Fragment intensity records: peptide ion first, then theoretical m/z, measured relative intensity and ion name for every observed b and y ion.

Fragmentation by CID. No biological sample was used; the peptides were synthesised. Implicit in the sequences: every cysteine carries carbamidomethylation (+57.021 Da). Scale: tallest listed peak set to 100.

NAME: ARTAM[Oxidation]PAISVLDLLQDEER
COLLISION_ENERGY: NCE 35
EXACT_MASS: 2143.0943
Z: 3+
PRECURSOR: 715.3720
Mass;INTENSITY %;annotation
304.162;10;y2
358.181;8;b7++
414.723;10;b8++
433.204;8;y3
451.733;3;y7++
458.239;5;b9++
507.774;15;b10++
547.266;8;b5
548.231;46;y4
564.316;21;b11++
565.788;13;y9++
615.322;5;y10++
621.829;38;b12++
644.318;3;b6
658.838;15;y11++
676.290;77;y5
678.371;100;b13++
734.913;56;b14++
789.374;49;y6
799.425;64;y14++
828.440;10;b8
856.456;13;b16++
902.458;13;y7
908.461;3;y16++
915.472;5;b9
920.977;23;b17++
958.985;5;y17++
985.499;23;b18++
1014.540;8;b10
1017.485;23;y8
1130.569;18;y9
//

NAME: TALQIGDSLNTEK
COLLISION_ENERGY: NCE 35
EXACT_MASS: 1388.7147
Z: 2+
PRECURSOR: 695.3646
Mass;INTENSITY %;annotation
276.155;1;y2
286.176;6;b3
377.203;5;y3
414.235;15;b4
491.246;10;y4
527.319;31;b5
552.780;7;y10++
584.340;5;b6
604.330;4;y5
609.322;34;y11++
786.399;2;b8
806.389;14;y7
863.411;100;y8
899.483;5;b9
976.495;45;y9
1013.526;3;b10
1104.553;12;y10
1114.574;2;b11
1217.637;3;y11
1243.616;3;b12
//

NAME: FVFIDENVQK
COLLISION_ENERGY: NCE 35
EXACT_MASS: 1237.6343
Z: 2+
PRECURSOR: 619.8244
Mass;INTENSITY %;annotation
247.144;23;b2
275.171;4;y2
374.240;4;y3
394.213;21;b3
488.283;9;y4
496.756;30;y8++
507.297;10;b4
546.290;2;y9++
732.352;44;y6
751.366;3;b6
845.436;30;y7
865.409;2;b7
964.477;6;b8
992.505;100;y8
1092.536;11;b9
//

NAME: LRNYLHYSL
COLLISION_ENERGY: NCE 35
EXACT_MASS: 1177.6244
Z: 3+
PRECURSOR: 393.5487
Mass;INTENSITY %;annotation
132.102;3;y1
219.134;1;y2
260.132;3;y4++
274.153;1;b4++
316.674;2;y5++
330.695;1;b5++
384.235;6;b3
399.224;1;b6++
480.756;3;b7++
519.256;2;y4
524.272;100;b8++
533.277;2;y8++
632.340;1;y5
//

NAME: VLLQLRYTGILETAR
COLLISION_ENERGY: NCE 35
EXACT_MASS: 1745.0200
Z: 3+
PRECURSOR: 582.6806
Mass;INTENSITY %;annotation
175.119;2;y1
213.160;12;b2
246.156;3;y2
295.169;7;y5++
326.244;4;b3
347.204;11;y3
351.711;2;y6++
362.247;2;b6++
380.222;1;y7++
430.745;3;y8++
443.779;2;b7++
454.302;6;b4
476.246;37;y4
494.303;17;b8++
512.277;23;y9++
522.814;20;b9++
567.386;4;b5
589.330;33;y5
590.328;19;y10++
635.898;30;b11++
646.870;17;y11++
700.419;11;b12++
702.414;8;y6
710.899;28;y12++
723.488;3;b6
750.943;5;b13++
759.436;23;y7
767.441;100;y13++
786.461;1;b14++
823.983;8;y14++
860.484;2;y8
886.551;2;b7
987.599;2;b8
1023.547;2;y9
1044.620;7;b9
1157.704;8;b10
//

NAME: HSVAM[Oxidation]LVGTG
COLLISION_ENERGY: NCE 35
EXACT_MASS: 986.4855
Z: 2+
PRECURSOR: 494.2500
Mass;INTENSITY %;annotation
234.108;10;y3
333.177;4;y4
377.699;6;b7++
395.204;2;b4
406.210;4;b8++
446.261;4;y5
456.734;100;b9++
542.239;2;b5
655.323;6;b6
754.392;34;b7
811.413;8;b8
//

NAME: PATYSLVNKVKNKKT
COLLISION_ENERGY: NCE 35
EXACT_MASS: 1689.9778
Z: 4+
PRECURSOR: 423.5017
Mass;INTENSITY %;annotation
169.097;5;b2
245.653;2;y4++
248.160;4;y2
270.145;5;b3
309.700;2;y5++
320.538;3;y8+++
353.561;25;y9+++
359.235;4;y6++
376.255;3;y3
391.256;20;y10+++
401.236;2;b11+++
433.208;7;b4
474.621;6;y12+++
480.303;88;y8++
481.949;11;b13+++
487.769;3;b9++
490.298;4;y4
508.303;40;y13+++
520.240;37;b5
524.647;44;b14+++
529.838;100;y9++
531.982;34;y14+++
537.303;1;b10++
586.380;21;y10++
601.351;2;b11++
618.393;2;y5
629.896;22;y11++
633.324;16;b6
658.372;2;b12++
711.427;8;y12++
717.462;3;y6
722.420;3;b13++
//

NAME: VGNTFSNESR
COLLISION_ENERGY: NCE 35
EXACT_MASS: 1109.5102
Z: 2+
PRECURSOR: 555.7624
Mass;INTENSITY %;annotation
175.119;2;y1
262.151;18;y2
271.140;9;b3
372.188;20;b4
391.194;8;y3
420.696;2;y7++
477.717;25;y8++
505.237;18;y4
506.228;12;y9++
519.256;20;b5
592.269;100;y5
606.288;2;b6
720.331;1;b7
739.337;92;y6
840.385;30;y7
849.374;6;b8
936.406;2;b9
954.428;8;y8
1011.449;10;y9
//